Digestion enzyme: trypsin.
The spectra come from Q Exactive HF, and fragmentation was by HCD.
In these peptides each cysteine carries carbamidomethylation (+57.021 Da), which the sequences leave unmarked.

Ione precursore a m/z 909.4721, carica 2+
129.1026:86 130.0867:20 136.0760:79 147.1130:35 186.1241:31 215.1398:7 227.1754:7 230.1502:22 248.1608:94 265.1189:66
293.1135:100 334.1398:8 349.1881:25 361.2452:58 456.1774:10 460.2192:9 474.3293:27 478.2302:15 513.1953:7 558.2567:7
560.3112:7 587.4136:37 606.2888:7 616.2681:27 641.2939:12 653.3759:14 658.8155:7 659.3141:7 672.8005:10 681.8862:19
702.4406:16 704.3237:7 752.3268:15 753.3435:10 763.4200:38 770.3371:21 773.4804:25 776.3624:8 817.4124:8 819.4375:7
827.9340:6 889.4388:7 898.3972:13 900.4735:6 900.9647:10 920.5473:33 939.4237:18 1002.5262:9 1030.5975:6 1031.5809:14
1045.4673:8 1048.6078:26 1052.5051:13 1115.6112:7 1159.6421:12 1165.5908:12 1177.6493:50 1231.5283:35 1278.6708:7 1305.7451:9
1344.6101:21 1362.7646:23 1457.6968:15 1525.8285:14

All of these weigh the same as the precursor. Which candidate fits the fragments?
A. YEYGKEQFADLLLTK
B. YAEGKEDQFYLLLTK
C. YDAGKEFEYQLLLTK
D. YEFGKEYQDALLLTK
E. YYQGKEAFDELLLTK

YEYGKEQFADLLLTK (A). Matched b and y ion counts: 28 for A, 11 for B, 11 for C, 16 for D and 11 for E.

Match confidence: 0.99
Peak labels: 129.10 is y1-H2O, 130.09 is y1-NH3, 136.08 is imm Y, 147.11 is y1, 186.12 is int GK, 215.14 is int LT, 227.18 is int LL, 230.15 is y2-H2O, 248.16 is y2, 265.12 is a2, 293.11 is b2, 334.14 is int FAD, 349.19 is int YGK, 361.25 is y3, 456.18 is b3, 474.33 is y4, 478.23 is int EYGK, 513.20 is b4, 587.41 is y5, 616.27 is b10++, 641.29 is b5, 653.38 is y11++, 681.89 is y12++, 702.44 is y6, 752.33 is b6-H2O, 763.42 is y13++, 770.34 is b6, 773.48 is y7, 827.93 is y14++, 898.40 is b7, 900.47 is prec-H2O++, 900.96 is prec-NH3++, 920.55 is y8, 1030.60 is y9-H2O, 1031.58 is y9-NH3, 1045.47 is b8, 1048.61 is y9, 1159.64 is y10-H2O, 1177.65 is y10, 1231.53 is b10, 1305.75 is y11, 1344.61 is b11, 1362.76 is y12, 1457.70 is b12, 1525.83 is y13